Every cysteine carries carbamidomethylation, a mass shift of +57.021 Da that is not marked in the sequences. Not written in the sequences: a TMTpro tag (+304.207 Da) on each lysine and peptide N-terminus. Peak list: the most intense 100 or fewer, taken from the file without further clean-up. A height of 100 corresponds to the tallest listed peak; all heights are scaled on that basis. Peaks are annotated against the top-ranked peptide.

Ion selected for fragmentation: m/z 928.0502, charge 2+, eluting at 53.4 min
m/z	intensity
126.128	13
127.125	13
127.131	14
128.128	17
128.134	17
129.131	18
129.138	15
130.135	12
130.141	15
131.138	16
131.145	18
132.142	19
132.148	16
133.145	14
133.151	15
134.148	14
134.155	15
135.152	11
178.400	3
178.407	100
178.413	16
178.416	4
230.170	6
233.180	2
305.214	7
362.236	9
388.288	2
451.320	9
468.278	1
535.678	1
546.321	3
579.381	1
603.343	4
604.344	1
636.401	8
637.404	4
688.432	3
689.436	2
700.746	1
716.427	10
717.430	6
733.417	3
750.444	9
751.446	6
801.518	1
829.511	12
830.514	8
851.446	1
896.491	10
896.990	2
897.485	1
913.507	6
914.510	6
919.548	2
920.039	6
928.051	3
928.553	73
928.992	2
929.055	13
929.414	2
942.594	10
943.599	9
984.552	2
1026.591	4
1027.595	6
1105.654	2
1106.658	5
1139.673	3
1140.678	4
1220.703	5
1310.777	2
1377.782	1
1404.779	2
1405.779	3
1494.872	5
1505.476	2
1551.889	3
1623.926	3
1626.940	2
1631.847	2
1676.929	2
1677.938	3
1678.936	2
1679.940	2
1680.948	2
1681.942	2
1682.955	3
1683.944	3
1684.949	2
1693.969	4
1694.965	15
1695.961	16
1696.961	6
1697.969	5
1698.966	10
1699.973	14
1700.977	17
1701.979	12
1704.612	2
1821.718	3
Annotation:
  451.32 y1
  579.38 y2
  636.40 y3
  750.44 y4
  913.51 y5
  1026.59 y6
  1139.67 y7
  362.24 b1
  546.32 b3
  603.34 b4
  716.43 b5
  829.51 b6
  942.59 b7
  1105.65 b8
  1404.78 b11
  733.42 y4-NH3
  688.43 a5
  801.52 a6
  928.05 p++
  468.28 int PSGLL
  305.21 intact tag
  126.13 reporter ion
  127.13 reporter ion
  127.13 reporter ion
  128.13 reporter ion
  128.13 reporter ion
  129.13 reporter ion
  129.14 reporter ion
  130.14 reporter ion
  130.14 reporter ion
  131.14 reporter ion
  131.15 reporter ion
  132.14 reporter ion
  132.15 reporter ion
  133.15 reporter ion
  133.15 reporter ion
  134.15 reporter ion
  134.16 reporter ion
  135.15 reporter ion
  604.34 b4 iso1
  637.40 y3 iso1
  689.44 a5 iso1
  717.43 b5 iso1
  751.45 y4 iso1
  830.51 b6 iso1
  914.51 y5 iso1
  943.60 b7 iso1
  1405.78 b11 iso1
Assignment: GPSGLLLYNGQK
ID confidence: high
Theoretical neutral mass: 1854.0860 Da; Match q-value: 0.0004; Protein's organism: Homo sapiens; Neutral mass: 1854.086 Da; Order not fixed by the main ion series: P2-S3

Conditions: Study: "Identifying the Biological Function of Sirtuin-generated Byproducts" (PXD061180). The biological source of the sample is Homo sapiens. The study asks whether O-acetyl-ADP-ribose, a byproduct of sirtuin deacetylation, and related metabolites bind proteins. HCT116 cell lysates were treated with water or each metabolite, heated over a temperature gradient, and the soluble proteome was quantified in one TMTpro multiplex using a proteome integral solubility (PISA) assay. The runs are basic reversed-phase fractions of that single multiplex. Recorded for this sample: strain: HCT116; material: cell lysate; extract: soluble fraction after 48-58 °C heat gradient; multiplexed treatments: water control, O-acetyl-ADP-ribose, ADP-ribose, nicotinamide, NAD, AMP (1 mM each). Digestion of the proteins employed trypsin. Fragment spectra were generated by HCD and measured on Orbitrap Fusion Lumos.